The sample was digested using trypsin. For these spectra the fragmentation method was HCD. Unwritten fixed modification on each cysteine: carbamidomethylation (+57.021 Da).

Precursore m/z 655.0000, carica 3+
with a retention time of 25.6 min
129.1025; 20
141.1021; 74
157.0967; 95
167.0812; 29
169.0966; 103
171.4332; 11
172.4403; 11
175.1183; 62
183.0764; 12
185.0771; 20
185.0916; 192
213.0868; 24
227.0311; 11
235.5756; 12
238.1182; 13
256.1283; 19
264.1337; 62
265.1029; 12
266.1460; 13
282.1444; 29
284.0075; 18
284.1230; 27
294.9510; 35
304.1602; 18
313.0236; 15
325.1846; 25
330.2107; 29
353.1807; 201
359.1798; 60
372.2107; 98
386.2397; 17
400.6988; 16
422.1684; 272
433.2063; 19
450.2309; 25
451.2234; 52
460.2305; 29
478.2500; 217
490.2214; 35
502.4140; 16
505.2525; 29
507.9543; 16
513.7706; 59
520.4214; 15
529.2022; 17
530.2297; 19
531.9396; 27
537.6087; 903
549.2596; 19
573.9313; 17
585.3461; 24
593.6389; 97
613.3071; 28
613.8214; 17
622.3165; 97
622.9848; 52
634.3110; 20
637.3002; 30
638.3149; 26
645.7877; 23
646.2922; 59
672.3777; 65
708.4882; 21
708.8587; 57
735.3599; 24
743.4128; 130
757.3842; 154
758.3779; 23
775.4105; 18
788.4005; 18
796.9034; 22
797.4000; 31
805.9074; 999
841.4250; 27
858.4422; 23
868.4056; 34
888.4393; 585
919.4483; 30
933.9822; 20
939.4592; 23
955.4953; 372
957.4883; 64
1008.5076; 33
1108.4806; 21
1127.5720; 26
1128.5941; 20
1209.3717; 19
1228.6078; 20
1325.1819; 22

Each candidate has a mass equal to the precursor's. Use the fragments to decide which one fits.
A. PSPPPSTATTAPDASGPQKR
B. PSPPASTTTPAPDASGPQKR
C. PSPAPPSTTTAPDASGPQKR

The answer is PSPAPPSTTTAPDASGPQKR, option C. How many b and y ions does each candidate match? 16 for A, 16 for B and 21 for C.

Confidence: 0.99
Identified fragments:
y1	175.1183
y5	585.3461
y6	672.3777
y7	743.4128
y7 2+	372.2107
y8	858.4422
y9	955.4953
y9 2+	478.2500
y10 2+	513.7706
y11	1127.5720
y14 2+	708.8587
y15 2+	757.3842
y16 2+	805.9074
y17 2+	841.4250
y18 3+	593.6389
b2	185.0916
b3	282.1444
b4	353.1807
b5	450.2309
b7	634.3110
b8	735.3599
b11	1008.5076
y10-NH3 2+	505.2525
y16-H2O 2+	796.9034
y16-NH3 2+	797.4000
b2-H2O	167.0812
b3-H2O	264.1337
b10-H2O	919.4483
a2	157.0967
a4	325.1846
int. PA-CO	141.1021
int. PA	169.0966
int. PD	213.0868
int. SPA-H2O	238.1182
int. SPA	256.1283
int. APD	284.1230